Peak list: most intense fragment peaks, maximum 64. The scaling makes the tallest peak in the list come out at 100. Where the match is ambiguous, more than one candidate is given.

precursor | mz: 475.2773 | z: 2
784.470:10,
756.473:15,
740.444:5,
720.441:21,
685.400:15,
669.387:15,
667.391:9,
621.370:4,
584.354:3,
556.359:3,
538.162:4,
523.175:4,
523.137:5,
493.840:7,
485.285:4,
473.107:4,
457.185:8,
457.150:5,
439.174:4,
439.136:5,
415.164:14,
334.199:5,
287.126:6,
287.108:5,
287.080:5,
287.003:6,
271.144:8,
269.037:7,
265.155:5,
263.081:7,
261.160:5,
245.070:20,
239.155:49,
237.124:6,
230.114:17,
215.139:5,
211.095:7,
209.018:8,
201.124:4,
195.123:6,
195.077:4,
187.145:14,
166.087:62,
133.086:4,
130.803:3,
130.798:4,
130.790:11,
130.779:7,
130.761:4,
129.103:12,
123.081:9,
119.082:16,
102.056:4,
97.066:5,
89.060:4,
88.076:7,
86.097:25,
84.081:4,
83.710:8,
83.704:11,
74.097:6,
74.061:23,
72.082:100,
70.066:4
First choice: TQVRVTVF
How sure: 0.99
Alternative assignments: none found
Mods: none
Elemental formula: C43H72N12O12
Precursor mass error: +0.8 ppm
Matched intensity: 43%
Cleavages seen: 6 of 7
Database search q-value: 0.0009
From protein: Integrin alpha-6 (ITGA6, P23229)
Taxon: Homo sapiens
Annotation:
mz,ion
72.082,imm V
74.061,a1
166.087,y1
201.124,VT internal
230.114,b2
265.155,y2
334.199,b6-H2O^2
485.285,b4
556.359,a5
584.354,b5
621.370,y5
667.391,b6-H2O
685.400,b6
720.441,y6
756.473,a7
784.470,b7

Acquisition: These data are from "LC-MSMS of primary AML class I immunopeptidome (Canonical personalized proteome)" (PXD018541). The sample originates from Homo sapiens. The sample: material: leukemic blasts; clinical group: acute myeloid leukemia; extract: MHC class I peptides. Was there a digestion step? No, the peptides were measured without protease treatment. For these measurements the instrument was Q Exactive HF.